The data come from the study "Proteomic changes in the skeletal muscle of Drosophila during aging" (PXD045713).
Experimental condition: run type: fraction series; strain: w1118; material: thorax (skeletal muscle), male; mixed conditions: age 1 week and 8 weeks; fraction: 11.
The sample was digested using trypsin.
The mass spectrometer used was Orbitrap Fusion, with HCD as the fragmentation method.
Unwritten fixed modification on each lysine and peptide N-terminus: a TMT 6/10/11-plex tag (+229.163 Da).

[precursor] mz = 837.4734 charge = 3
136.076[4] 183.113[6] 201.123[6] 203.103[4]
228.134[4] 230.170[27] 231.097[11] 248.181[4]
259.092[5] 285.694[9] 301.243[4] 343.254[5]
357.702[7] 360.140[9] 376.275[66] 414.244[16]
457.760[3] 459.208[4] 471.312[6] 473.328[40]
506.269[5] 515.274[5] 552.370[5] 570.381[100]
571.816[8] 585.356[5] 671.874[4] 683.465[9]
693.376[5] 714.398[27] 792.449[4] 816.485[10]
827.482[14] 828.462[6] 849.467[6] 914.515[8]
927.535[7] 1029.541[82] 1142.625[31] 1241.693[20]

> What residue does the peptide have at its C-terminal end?
Lysine (K).

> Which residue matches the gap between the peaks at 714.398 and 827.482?
Subtraction gives 113.084, which matches the residue mass of leucine or isoleucine (L/I) (113.084).

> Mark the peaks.
y1 +K 376.275
y2 +P 473.328
y3 +P 570.381
y3 2+ 285.694
y4 +I 683.465
b1 +I 343.254
b2 +Q 471.312
b3 +N 585.356
b4 +E 714.398
b5 +L 827.482
b6 +S 914.515
b7 +D 1029.541
b8 +I 1142.625
b9 +V 1241.693
y3-H2O 552.370
internal LS-H2O 183.113
internal LS 201.123
internal TE-CO 203.103
internal VQ 228.134
internal TE 231.097
internal EE 259.092
internal TEE 360.140
internal VTEE 459.208
intact tag 230.170

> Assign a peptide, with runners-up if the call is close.
* IQNELSDIVTEEVQIPPK 0.99

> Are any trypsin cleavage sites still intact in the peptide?
Missed cleavages: none.

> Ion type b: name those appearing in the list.
b1, b2, b3, b4, b5, b6, b7, b8 and b9.

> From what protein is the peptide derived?
Drosophila dodeca-satellite protein 1 (Dp1, Q9U982), residues 661 to 678.